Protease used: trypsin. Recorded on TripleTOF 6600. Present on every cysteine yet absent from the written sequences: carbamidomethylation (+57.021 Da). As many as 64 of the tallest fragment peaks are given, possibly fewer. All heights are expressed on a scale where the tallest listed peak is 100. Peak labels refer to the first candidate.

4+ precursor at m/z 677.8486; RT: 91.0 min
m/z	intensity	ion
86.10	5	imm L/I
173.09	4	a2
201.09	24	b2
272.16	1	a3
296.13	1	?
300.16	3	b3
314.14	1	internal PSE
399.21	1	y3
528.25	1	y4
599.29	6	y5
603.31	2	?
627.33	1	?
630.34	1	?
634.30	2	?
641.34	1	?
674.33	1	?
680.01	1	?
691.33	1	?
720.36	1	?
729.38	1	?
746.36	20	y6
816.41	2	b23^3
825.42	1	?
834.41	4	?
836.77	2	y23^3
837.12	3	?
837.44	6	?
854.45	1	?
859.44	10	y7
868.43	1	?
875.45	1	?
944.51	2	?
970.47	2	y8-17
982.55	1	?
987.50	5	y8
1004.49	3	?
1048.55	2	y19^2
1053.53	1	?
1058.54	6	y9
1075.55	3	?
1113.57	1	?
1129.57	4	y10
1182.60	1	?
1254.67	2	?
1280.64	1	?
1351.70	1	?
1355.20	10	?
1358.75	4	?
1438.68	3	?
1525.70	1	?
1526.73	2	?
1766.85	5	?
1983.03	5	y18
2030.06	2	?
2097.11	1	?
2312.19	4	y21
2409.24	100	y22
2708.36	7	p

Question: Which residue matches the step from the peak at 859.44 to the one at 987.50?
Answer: They sit 128.06 apart, and that matches glutamine (Q) (residue mass 128.06).

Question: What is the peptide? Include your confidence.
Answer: AEVPSELGGQRLDQVAAQLFAEHSR (prob. 0.99)

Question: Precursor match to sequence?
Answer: Taking 677.8492 as the calculated m/z, the error equals -0.9 ppm.

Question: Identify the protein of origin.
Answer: Pseudouridine synthase (rluD, A0AAN2HFF9), residues 37 to 61 (not unique: other genes encoding it, 11).